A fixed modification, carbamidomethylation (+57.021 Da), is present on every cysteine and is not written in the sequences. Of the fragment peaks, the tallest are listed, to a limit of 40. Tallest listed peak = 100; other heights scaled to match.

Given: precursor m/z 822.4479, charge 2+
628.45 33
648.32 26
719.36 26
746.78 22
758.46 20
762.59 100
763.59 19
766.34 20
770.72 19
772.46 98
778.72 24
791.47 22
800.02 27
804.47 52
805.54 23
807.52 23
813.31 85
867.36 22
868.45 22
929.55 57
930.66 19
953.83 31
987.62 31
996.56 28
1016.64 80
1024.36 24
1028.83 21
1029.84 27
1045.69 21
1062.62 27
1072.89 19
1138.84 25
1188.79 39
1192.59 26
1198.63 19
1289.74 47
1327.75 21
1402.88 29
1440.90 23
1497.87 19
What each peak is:
| m/z | ion |
|---|---|
| 628.45 | b6 |
| 648.32 | y6 |
| 719.36 | y7 |
| 758.46 | y15 2+ |
| 813.31 | p-H2O 2+ |
| 929.55 | y9 |
| 930.66 | y9 iso1 |
| 996.56 | b10 |
| 1016.64 | y10 |
| 1188.79 | y12 |
| 1198.63 | b12 |
| 1289.74 | y13 |
| 1327.75 | b13 |
| 1402.88 | y14 |
| 1440.90 | b14 |
| 1497.87 | b15 |
Shortlist: {"KLLTGDSPLASN[Deamidated]ELGK": 0.98}
Modified residues: deamidation on N12
Elemental formula: C71H122N18O26
Mass error: +2.1 ppm
Explained intensity: 43%
Precursor neutral mass: 1642.881 Da
Residues whose order the peaks leave open: G5-D6, P8-L9, S11-N12

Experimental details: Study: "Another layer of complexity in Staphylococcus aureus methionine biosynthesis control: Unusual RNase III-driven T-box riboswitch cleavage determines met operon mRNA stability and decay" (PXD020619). The sample comes from Staphylococcus aureus subsp. aureus str. Newman. Sample details: strain: Newman; material: cells; medium: chemically defined medium without methionine; treatment: methionine addition after methionine deprivation; dose: 10 mM methionine; time: 240 min after methionine addition; method: Orbitrap Elite, label-free. Protein cleavage by trypsin. Fragmentation | CID. Fragments were measured at unit resolution, so match them within 0.5 m/z.